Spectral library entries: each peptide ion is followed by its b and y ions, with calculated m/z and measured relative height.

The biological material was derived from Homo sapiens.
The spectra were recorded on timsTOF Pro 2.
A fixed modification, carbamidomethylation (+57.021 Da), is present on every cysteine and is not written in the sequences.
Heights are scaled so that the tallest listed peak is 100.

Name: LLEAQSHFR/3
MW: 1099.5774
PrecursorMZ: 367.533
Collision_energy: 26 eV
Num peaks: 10
227.175 49 b2
273.643 56 y4++
322.187 50 y2
437.712 74 y7++
459.246 49 y3
494.254 50 y8++
546.278 90 y4
674.337 59 y5
745.374 100 y6
874.417 32 y7

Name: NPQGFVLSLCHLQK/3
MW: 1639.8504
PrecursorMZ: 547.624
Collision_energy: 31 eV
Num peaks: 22
275.171 38 y2
340.162 43 b3
343.176 47 y5++
397.183 27 b4
399.718 63 y6++
443.234 48 y7++
499.776 44 y8++
525.314 23 y4
544.251 29 b5
549.310 73 y9++
643.320 62 b6
651.355 31 y11++
685.345 50 y5
715.385 18 y12++
756.404 34 b7
763.911 54 y13++
798.429 62 y6
885.461 100 y7
956.520 15 b9
998.545 37 y8
1097.614 15 y9
1301.703 26 y11

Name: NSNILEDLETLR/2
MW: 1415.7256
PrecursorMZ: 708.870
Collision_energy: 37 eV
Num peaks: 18
202.082 6 b2
288.203 8 y2
316.125 6 b3
389.251 3 y3
429.209 23 b4
518.293 13 y4
542.293 7 b5
631.377 20 y5
671.336 6 b6
746.404 41 y6
786.363 15 b7
875.447 42 y7
899.447 6 b8
988.531 100 y8
1028.490 6 b9
1101.615 14 y9
1129.537 2 b10
1215.658 4 y10

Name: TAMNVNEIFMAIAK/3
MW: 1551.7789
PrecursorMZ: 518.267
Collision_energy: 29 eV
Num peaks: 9
402.271 13 y4
418.175 61 b4
517.244 31 b5
533.312 27 y5
631.287 33 b6
680.380 100 y6
760.329 34 b7
793.464 26 y7
922.507 44 y8

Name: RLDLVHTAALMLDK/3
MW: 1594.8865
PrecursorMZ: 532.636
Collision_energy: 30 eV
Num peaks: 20
262.140 34 y2
375.224 60 y3
385.219 85 b3
418.243 62 b7++
431.739 56 y8++
453.761 44 b8++
489.280 100 b9++
498.303 54 b4
500.268 13 y9++
506.264 43 y4
545.822 60 b10++
597.372 78 b5
611.342 54 b11++
619.348 26 y5
690.385 41 y6
734.431 41 b6
761.423 36 y7
862.470 33 y8
977.553 45 b9
999.529 24 y9

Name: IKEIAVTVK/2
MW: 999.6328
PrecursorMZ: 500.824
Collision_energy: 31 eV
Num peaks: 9
347.229 48 y3
371.229 18 b3
446.297 21 y4
517.334 34 y5
630.419 27 y6
654.419 17 b6
755.466 22 b7
759.461 100 y7
887.556 21 y8

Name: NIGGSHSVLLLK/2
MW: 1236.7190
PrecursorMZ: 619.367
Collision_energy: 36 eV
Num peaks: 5
373.281 57 y3
752.369 64 b8
865.453 13 b9
1010.599 27 y10
1091.621 100 b11

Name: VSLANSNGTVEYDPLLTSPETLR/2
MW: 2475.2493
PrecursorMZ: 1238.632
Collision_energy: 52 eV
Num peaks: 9
485.272 45 b5
572.304 34 b6
615.346 49 y5
702.378 65 y6
803.426 63 y7
1126.647 100 y10
1241.674 59 y11
1350.617 23 b13
1560.754 10 b15

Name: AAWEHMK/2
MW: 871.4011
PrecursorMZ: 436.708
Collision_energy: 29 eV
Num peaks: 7
278.153 26 y2
329.161 38 b3
415.212 13 y3
544.255 44 y4
595.262 18 b5
730.334 100 y5
801.371 49 y6

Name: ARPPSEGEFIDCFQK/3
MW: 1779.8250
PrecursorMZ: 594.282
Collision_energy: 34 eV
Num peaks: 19
228.146 100 b2
325.198 39 b3
349.152 93 y5++
412.698 54 b8++
422.240 65 y3
479.229 67 y7++
542.775 79 b10++
582.270 39 y4
600.288 6 b11++
638.326 20 b6
695.347 63 b7
697.297 73 y5
810.381 81 y6
824.390 71 b8
855.401 39 y14++
957.450 61 y7
971.458 67 b9
1084.542 46 b10
1143.514 27 y9

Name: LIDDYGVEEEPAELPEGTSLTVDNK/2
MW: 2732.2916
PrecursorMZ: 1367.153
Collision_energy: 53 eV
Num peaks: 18
376.183 98 y3
457.229 83 b4
475.251 66 y4
576.299 77 y5
620.293 90 b5
677.314 71 b6
689.383 100 y6
776.383 72 b7
776.415 77 y7
905.425 76 b8
1034.468 82 b9
1063.527 63 y10
1160.579 98 y11
1163.510 83 b10
1273.663 66 y12
1460.643 56 b13
1570.796 70 y15
1573.727 28 b14

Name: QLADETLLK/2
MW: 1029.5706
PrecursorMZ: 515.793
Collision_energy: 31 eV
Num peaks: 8
260.197 40 y2
373.281 44 y3
474.329 25 y4
603.371 86 y5
658.304 17 b6
718.398 64 y6
789.435 100 y7
902.519 25 y8

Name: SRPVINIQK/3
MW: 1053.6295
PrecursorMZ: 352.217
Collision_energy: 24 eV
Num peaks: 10
244.140 20 b2
275.171 54 y2
341.193 30 b3
388.255 38 y3
440.262 41 b4
502.298 100 y4
553.346 33 b5
615.382 17 y5
667.389 32 b6
714.451 33 y6